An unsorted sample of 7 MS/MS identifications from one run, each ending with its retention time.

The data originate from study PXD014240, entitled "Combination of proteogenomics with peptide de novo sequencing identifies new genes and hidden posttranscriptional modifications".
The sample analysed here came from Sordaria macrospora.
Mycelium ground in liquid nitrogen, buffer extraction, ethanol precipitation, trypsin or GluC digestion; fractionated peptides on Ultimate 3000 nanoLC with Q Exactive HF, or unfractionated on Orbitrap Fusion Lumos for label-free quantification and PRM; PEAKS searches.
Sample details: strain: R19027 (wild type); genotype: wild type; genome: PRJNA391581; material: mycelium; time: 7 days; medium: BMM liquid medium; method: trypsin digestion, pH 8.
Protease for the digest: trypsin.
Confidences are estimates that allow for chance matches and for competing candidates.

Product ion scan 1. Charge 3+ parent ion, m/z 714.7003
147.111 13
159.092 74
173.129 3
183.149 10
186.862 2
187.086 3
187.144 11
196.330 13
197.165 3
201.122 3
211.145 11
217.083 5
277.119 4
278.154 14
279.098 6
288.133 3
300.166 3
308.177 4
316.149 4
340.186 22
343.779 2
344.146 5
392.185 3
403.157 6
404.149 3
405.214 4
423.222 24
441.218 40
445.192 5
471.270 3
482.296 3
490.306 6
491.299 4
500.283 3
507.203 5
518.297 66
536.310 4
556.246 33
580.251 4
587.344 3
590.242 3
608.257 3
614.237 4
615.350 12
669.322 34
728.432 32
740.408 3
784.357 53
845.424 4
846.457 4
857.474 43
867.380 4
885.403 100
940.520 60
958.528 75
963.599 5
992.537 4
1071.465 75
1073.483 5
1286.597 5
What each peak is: y1 +K at 147.11; y2 +M at 278.15; y3 +Y at 441.22; y4 +D at 556.25; y5 +I at 669.32; y6 +D at 784.36; y7 +T at 885.40; y8 +W at 1071.47; b3 +KFE at 405.21; b4 +I at 518.30; b5 +P at 615.35; b5^2 at 308.18; b6 +L at 728.43; b7 +E at 857.47; b8 +T at 958.53; b9^2 +I at 536.31; y7-H2O at 867.38; b4-H2O at 500.28; b8-H2O at 940.52; a4 at 490.31; internal IP-CO at 183.15; internal IP at 211.15; internal TD at 217.08; internal FE at 277.12; internal DY at 279.10; internal WT at 288.13; internal EIP at 340.19; internal DID at 344.15; internal IDY at 392.19; internal TDID at 445.19; immonium W at 159.09
Peptide matches:
1. KFEIPLETIWTDIDYMK | 99%
Elution time: 97.0 minutes

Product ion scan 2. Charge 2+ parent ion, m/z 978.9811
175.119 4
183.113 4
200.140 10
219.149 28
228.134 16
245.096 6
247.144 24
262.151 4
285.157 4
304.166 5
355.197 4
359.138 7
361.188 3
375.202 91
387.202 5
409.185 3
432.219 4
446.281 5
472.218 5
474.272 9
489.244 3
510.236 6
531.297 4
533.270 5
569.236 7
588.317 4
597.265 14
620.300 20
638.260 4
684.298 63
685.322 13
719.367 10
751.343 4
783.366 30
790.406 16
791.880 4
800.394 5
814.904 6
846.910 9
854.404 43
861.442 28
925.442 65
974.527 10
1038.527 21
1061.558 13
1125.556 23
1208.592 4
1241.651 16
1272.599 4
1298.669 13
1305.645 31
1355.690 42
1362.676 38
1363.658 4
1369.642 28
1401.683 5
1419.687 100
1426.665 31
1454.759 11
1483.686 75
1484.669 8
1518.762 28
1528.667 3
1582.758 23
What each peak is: y1 +R at 175.12; y2 +S at 262.15; y3 +M(ox) at 409.19; y4 +T at 510.24; y5 +S at 597.27; y6 +S at 684.30; y7 +V at 783.37; y8 +A at 854.40; y9 +A at 925.44; y10 +L at 1038.53; y11 +S at 1125.56; y12 +M(ox) at 1272.60; y13 +P at 1369.64; y13^2 at 685.32; y14 +G at 1426.67; y15 +G at 1483.69; y16 +V at 1582.76; y16^2 at 791.88; b2 +FV at 247.14; b3 +Q at 375.20; b4 +V at 474.27; b5 +G at 531.30; b6 +G at 588.32; y5-CH4SO at 533.27; y6-CH4SO at 620.30; y7-CH4SO at 719.37; y8-CH4SO at 790.41; y9-CH4SO at 861.44; y10-CH4SO at 974.53; y11-CH4SO at 1061.56; y12-CH4SO at 1208.59; y13-CH4SO at 1305.65; y14-CH4SO at 1362.68; y15-CH4SO at 1419.69; y16-CH4SO at 1518.76; y17-H2O^2 at 846.91; a2 at 219.15; internal VQ-CO at 200.14; internal VQ at 228.13; internal PM(ox) at 245.10; internal QVG at 285.16; internal GGPM(ox) at 359.14
Peptide matches:
1. FVQVGGPM(ox)SLAAVSSTM(ox)SR | 99%
Elution time: 52.4 minutes

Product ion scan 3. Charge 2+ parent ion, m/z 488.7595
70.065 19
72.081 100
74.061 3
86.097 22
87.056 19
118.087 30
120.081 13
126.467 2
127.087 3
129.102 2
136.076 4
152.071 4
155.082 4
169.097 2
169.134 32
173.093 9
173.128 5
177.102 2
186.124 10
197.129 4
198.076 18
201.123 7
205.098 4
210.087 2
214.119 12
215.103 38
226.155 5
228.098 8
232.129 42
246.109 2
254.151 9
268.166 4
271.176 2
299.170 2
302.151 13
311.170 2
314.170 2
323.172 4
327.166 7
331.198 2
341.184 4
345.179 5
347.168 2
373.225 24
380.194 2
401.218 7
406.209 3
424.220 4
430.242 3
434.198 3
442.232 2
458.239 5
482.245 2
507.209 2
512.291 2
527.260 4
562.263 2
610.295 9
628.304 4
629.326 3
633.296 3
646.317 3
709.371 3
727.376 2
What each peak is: y1 +V at 118.09; y2 +N at 232.13; y3 +V at 331.20; b2 +FG at 205.10; b3 +P at 302.15; b4 +V at 401.22; b5 +G at 458.24; b7 +ST at 646.32; y2-H2O at 214.12; y2-NH3 at 215.10; y3-NH3 at 314.17; b6-H2O at 527.26; b7-H2O at 628.30; b8-H2O at 727.38; a2 at 177.10; a4 at 373.23; a5 at 430.24; internal GP-CO at 127.09; internal GP at 155.08; internal PV-CO at 169.13; internal TV-CO at 173.13; internal PV at 197.13; internal TV at 201.12; internal GST-H2O at 228.10; internal GST at 246.11; internal GPV at 254.15; internal GPVG at 311.17; internal PVGS at 341.18; internal VGST at 345.18; internal PVGST at 442.23; immonium P at 70.07; immonium V at 72.08; immonium T at 74.06; immonium N at 87.06; immonium F at 120.08
Peptide matches:
1. FGPVGSTVNV | 99%
Probable second peptide in the scan: YEVDVILAQSDGR, 3+, precursor 488.92. Ions: y3 at 347.17; y4 at 434.20; b4 at 507.21; y6 at 633.30
Elution time: 55.8 minutes

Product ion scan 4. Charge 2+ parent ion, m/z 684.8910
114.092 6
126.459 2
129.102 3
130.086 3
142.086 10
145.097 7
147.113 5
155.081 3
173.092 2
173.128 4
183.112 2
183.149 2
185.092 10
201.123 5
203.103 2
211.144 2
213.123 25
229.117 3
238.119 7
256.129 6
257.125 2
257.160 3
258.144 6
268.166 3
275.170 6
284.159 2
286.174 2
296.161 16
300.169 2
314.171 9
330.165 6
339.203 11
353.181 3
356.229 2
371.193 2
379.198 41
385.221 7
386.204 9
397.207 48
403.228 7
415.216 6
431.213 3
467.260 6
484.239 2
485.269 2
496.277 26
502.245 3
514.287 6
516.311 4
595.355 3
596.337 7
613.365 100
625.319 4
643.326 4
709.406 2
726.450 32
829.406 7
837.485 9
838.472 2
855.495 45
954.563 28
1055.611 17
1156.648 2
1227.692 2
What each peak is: y1 +K at 147.11; y2 +Q at 275.17; y3 +Q at 403.23; y4 +L at 516.31; y5 +P at 613.37; y6 +L at 726.45; y7 +E at 855.50; y8 +V at 954.56; y9 +T at 1055.61; y10 +T at 1156.65; y11 +A at 1227.69; b1 +(ac)-V at 142.09; b2 +A at 213.12; b3 +T at 314.17; b4 +T at 415.22; b5 +V at 514.29; b6 +E at 643.33; y1-H2O at 129.10; y1-NH3 at 130.09; y2-H2O at 257.16; y2-NH3 at 258.14; y3-H2O at 385.22; y3-NH3 at 386.20; y5-NH3 at 596.34; y7-H2O at 837.49; y7-NH3 at 838.47; b3-H2O at 296.16; b4-H2O at 397.21; b5-H2O at 496.28; b6-H2O at 625.32; a1 at 114.09; a3 at 286.17; internal AT-CO at 145.10; internal AT-H2O at 155.08; internal AT at 173.09; internal TV-CO at 173.13; internal TV-H2O at 183.11; internal LP-CO at 183.15; internal TT-H2O at 185.09; internal TV at 201.12; internal TT at 203.10; internal LP at 211.14; internal VE at 229.12; internal QQ at 257.13; internal TVE at 330.17; internal PLQ at 339.20; internal TTVE at 431.21; internal PLQQ at 467.26
Peptide matches:
1. (ac)-VATTVELPLQQK | 99%
Elution time: 76.5 minutes

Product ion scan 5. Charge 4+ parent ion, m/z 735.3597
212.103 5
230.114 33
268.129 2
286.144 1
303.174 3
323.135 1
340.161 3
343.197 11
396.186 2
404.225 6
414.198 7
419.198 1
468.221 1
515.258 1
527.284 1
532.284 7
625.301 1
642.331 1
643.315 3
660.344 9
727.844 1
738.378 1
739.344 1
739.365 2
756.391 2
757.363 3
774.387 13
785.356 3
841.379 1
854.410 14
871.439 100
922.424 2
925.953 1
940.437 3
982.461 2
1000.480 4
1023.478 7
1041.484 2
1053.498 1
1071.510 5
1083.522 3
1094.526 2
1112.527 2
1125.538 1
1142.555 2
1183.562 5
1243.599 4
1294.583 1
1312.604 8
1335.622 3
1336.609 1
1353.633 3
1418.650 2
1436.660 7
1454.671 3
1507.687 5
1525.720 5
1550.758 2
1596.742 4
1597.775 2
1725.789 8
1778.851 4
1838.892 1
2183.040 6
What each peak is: y2 +QR at 303.17; y3 +T at 404.23; y4 +Q at 532.28; y5 +Q at 660.34; y6 +N at 774.39; y7 +P at 871.44; y8 +E at 1000.48; y9 +A at 1071.51; y10 +A at 1142.56; y11 +T at 1243.60; y20 at 2183.04; b2 +TQ at 230.11; b3 +L at 343.20; b5 +PS at 527.28; b7 +TQ at 756.39; b15 at 1596.74; y4-NH3 at 515.26; y5-H2O at 642.33; y5-NH3 at 643.32; y6-NH3 at 757.36; y7-NH3 at 854.41; y8-H2O at 982.46; y9-H2O at 1053.50; y10-NH3 at 1125.54; b2-H2O at 212.10; b7-H2O at 738.38; b7-NH3 at 739.37; b17-H2O at 1778.85; b18-NH3^2 at 925.95; internal PNQ at 340.16; internal PSTQ at 414.20; internal PNQQ at 468.22
Peptide matches:
1. TQLPSTQPTTESHTSVTAAEPNQQTQR | 99%
Elution time: 28.2 minutes

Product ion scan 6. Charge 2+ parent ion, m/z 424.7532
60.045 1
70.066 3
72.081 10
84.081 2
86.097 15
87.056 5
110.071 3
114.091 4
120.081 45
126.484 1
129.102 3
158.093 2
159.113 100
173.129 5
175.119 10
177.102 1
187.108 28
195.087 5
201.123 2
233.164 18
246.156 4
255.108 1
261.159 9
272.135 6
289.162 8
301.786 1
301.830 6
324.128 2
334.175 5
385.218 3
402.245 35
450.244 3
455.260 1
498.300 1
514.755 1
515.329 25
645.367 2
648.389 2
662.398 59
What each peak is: y1 +R at 175.12; y2 +N at 289.16; y3 +I at 402.25; y4 +L at 515.33; y5 +F at 662.40; b2 +SV at 187.11; b3 +F at 334.18; y1-NH3 at 158.09; y2-NH3 at 272.14; y3-NH3 at 385.22; y4-NH3 at 498.30; y5-NH3 at 645.37; a1 at 60.05; a2 at 159.11; internal FL-CO at 233.16; internal FL at 261.16; immonium V at 72.08; immonium L/I at 86.10; immonium N at 87.06; immonium F at 120.08
Peptide matches:
1. SVFLINR | 99%
Elution time: 40.4 minutes

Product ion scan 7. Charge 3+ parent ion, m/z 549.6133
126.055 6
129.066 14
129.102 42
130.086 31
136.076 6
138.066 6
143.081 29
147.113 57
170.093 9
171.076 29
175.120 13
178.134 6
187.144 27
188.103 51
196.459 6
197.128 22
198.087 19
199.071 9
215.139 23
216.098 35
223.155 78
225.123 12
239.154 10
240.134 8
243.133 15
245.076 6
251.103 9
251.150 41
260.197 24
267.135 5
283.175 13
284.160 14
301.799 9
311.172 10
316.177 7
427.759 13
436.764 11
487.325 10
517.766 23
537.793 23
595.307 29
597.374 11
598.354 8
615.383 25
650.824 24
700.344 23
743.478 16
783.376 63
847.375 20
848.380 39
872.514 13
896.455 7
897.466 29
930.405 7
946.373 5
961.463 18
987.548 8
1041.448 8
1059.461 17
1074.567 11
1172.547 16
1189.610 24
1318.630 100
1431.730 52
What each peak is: y1 +K at 147.11; y2 +I at 260.20; y3^2 +L at 187.14; y4 +N at 487.33; y5 +Q at 615.38; y6 +K at 743.48; y7 +E at 872.51; y7^2 at 436.76; y8 +D at 987.55; y9^2 +S at 537.79; y10 +D at 1189.61; y10^2 at 595.31; y12 +IE at 1431.73; b2 +NT at 216.10; y1-H2O at 129.10; y1-NH3 at 130.09; y5-NH3 at 598.35; y7-H2O^2 at 427.76; y11-H2O^2 at 650.82; b2-H2O at 198.09; b2-NH3 at 199.07; b3-H2O at 311.17; a2 at 188.10; internal TI-H2O at 197.13; internal TI at 215.14; internal IE-H2O at 225.12; internal IE at 243.13; internal ED at 245.08
Peptide matches:
1. NTIEDSDEKQNLIK | 99%
Elution time: 20.7 minutes